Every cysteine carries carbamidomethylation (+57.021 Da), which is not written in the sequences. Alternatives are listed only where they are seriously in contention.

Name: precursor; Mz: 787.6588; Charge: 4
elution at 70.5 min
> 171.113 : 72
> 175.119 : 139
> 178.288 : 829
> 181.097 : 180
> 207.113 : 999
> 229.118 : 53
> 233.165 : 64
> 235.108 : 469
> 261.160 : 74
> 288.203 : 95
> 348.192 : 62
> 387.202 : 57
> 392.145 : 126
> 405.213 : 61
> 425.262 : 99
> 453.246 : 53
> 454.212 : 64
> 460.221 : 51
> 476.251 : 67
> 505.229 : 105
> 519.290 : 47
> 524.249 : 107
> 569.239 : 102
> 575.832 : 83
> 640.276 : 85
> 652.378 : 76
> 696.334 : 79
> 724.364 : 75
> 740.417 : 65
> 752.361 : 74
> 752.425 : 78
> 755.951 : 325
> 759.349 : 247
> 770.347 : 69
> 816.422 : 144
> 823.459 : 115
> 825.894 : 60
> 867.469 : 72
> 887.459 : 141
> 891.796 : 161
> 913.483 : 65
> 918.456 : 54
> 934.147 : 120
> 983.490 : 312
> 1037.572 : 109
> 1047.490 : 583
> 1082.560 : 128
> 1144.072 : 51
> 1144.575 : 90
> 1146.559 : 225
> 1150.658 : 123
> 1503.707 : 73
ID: SFLGASGLKPQQVALFEDLVCAMM[Oxidation]LHIR (0.60); alternatively SFLGASGLKPQQVALFEDLVCAM[Oxidation]MLHIR (0.35)
These differ only in where the modification sits.
From protein: Uncharacterized chaperone protein YegD (yegD, P36928); Position in protein: 111-138
Peak labels under the best match:
> 171.113 : 72 [internal-LG]
> 175.119 : 139 [y(1)]
> 178.288 : 829 [?]
> 181.097 : 180 [?]
> 207.113 : 999 [a(2)]
> 229.118 : 53 [internal-DL]
> 233.165 : 64 [internal-FL-CO]
> 235.108 : 469 [b(2)]
> 261.160 : 74 [internal-FL]
> 288.203 : 95 [y(2)]
> 348.192 : 62 [b(3)]
> 387.202 : 57 [b(4)-H2O]
> 392.145 : 126 [internal-FED]
> 405.213 : 61 [b(4)]
> 425.262 : 99 [y(3)]
> 453.246 : 53 [internal-PQQV]
> 454.212 : 64 [?]
> 460.221 : 51 [?]
> 476.251 : 67 [b(5)]
> 505.229 : 105 [internal-LFED]
> 519.290 : 47 [?]
> 524.249 : 107 [y(8)++]
> 569.239 : 102 [?]
> 575.832 : 83 [?]
> 640.276 : 85 [?]
> 652.378 : 76 [?]
> 696.334 : 79 [?]
> 724.364 : 75 [?]
> 740.417 : 65 [b(15)-H2O++]
> 752.361 : 74 [y(12)++]
> 752.425 : 78 [y(6)-CH4SO]
> 755.951 : 325 [?]
> 759.349 : 247 [?]
> 770.347 : 69 [?]
> 816.422 : 144 [y(6)]
> 823.459 : 115 [y(7)-CH4SO]
> 825.894 : 60 [y(13)++]
> 867.469 : 72 [?]
> 887.459 : 141 [y(7)]
> 891.796 : 161 [?]
> 913.483 : 65 [?]
> 918.456 : 54 [?]
> 934.147 : 120 [y(25)+++]
> 983.490 : 312 [y(8)-CH4SO]
> 1037.572 : 109 [?]
> 1047.490 : 583 [y(8)]
> 1082.560 : 128 [y(9)-CH4SO]
> 1144.072 : 51 [y(19)++]
> 1144.575 : 90 [y(19)++ isotope]
> 1146.559 : 225 [y(9)]
> 1150.658 : 123 [?]
> 1503.707 : 73 [y(12)]

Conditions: organism=Escherichia coli. Digested with trypsin. The spectra were recorded on Orbitrap Fusion Lumos.